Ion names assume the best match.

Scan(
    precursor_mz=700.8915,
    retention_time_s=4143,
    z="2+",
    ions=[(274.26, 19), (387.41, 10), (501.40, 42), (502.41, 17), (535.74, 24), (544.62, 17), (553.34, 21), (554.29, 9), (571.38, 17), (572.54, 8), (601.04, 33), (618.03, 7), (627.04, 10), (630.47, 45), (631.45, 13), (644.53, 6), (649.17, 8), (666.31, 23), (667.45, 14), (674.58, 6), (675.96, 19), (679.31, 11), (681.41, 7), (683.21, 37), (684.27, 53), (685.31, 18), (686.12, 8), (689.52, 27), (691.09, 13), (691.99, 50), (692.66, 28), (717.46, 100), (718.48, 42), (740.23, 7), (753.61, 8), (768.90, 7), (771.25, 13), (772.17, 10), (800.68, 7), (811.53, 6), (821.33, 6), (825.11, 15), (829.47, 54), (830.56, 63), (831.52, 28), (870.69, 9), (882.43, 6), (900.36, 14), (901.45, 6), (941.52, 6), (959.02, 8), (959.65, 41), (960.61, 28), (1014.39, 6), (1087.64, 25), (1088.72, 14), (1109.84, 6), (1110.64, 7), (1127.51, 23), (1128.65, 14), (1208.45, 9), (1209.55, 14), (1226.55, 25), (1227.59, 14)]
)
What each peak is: {"y2": 274.26, "y3": 387.41, "y4": 501.40, "y4 isotope": 502.41, "y9++": 544.62, "b5-H2O": 553.34, "b5": 571.38, "b5 isotope": 572.54, "y10++": 601.04, "y5": 630.47, "y5 isotope": 631.45, "y11++": 644.53, "precursor-H2O++": 691.99, "y6": 717.46, "y6 isotope": 718.48, "b7-H2O": 753.61, "y7": 830.56, "y7 isotope": 831.52, "b8-H2O": 882.43, "y8-H2O": 941.52, "y8": 959.65, "y8 isotope": 960.61, "y9": 1087.64, "y9 isotope": 1088.72, "b10-NH3": 1110.64, "b10": 1127.51, "b10 isotope": 1128.65}
Hits:
1. LSIQELSENIVR (confidence 99%)
Calculated mass: 1399.7671 Da
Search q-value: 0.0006
Neutral mass: 1399.768 Da
Stretches of unproven order: V11-R12

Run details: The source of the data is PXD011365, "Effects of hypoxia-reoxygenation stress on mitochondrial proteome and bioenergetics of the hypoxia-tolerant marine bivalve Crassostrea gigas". The sample was obtained from Magallana gigas. Sample conditions: material: gill mitochondria. Proteins were cut into peptides with trypsin. The experiment used CID for fragmentation. Fragment tolerance: 0.5 m/z.